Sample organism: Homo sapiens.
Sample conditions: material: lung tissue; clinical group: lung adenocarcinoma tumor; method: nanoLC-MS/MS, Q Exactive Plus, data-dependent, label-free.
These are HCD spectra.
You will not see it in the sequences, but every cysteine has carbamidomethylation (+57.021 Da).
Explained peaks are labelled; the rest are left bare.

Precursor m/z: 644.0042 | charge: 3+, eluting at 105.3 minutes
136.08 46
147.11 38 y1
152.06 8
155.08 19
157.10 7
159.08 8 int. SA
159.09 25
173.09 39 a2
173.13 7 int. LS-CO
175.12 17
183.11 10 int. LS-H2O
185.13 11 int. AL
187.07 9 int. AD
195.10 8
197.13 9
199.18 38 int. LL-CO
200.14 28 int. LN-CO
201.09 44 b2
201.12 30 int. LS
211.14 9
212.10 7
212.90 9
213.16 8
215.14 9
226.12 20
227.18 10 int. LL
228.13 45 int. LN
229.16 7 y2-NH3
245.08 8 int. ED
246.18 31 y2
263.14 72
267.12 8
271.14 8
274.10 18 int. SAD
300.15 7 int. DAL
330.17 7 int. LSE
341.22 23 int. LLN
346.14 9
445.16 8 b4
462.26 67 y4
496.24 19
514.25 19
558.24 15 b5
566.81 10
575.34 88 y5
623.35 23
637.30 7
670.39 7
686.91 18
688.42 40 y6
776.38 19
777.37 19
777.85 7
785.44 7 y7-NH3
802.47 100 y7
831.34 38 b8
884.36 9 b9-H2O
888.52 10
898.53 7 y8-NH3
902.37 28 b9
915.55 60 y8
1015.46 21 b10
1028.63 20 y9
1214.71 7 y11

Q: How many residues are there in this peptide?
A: The peptide is 18 residues long.

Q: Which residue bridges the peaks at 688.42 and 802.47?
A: They sit 114.05 apart, and that matches asparagine (N) (residue mass 114.04).

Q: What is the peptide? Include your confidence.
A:
#1 AEEDLSADALLNILSEVK	99%